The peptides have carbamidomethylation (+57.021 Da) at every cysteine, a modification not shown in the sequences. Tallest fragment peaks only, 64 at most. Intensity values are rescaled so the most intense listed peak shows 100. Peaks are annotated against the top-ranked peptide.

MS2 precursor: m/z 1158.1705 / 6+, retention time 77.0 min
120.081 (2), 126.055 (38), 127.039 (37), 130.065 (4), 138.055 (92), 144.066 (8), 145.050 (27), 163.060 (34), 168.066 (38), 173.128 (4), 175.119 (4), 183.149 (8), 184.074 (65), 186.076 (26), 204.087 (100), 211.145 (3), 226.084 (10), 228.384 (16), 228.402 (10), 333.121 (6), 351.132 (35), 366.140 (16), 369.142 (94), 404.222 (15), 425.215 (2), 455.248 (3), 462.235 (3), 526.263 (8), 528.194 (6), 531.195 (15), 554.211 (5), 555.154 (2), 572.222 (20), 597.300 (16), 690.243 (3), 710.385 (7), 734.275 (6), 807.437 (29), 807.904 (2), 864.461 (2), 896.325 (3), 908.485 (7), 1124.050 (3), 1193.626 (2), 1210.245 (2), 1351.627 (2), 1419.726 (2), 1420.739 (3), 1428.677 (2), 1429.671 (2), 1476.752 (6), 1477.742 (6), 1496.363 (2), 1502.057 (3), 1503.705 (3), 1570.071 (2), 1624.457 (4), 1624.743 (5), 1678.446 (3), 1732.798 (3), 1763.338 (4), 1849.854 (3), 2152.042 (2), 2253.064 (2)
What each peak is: no ion series assigned
Proposed sequence: unknown
Precursor neutral mass: 6942.979 Da

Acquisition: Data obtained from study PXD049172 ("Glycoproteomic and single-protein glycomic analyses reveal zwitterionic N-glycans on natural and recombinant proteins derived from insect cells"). Organisms in this study: Spodoptera frugiperda and Trichoplusia ni. Recorded for this sample: strain: Sf9; material: whole cell lysate; medium: IPL-41 medium without additives; time: 4 days; extract: tryptic glycopeptides, IP-HILIC enriched; fraction: IP-HILIC fraction 35. Proteins were subjected to digestion with trypsin. Data acquired on Orbitrap Exploris 480.